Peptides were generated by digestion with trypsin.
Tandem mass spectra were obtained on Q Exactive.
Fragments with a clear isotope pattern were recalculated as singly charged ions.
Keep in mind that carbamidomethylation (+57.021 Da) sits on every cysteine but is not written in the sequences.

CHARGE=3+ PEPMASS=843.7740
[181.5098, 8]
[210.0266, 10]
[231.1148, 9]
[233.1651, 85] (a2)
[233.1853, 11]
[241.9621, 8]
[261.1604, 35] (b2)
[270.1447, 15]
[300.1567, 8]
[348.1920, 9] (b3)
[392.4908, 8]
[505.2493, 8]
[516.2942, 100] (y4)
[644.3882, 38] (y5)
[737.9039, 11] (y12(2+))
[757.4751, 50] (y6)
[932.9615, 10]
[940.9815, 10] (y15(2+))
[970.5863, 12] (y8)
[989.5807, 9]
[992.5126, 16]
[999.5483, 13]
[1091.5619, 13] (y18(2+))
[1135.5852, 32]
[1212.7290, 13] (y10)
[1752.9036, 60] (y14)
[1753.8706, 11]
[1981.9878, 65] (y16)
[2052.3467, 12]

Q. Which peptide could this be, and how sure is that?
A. FLSSLTQYDDFLENVLKPLMR (confident)

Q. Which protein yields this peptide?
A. Glutaminyl-peptide cyclotransferase (NEMVEDRAFT_v1g12286, A7SRT3), residues 2 to 22.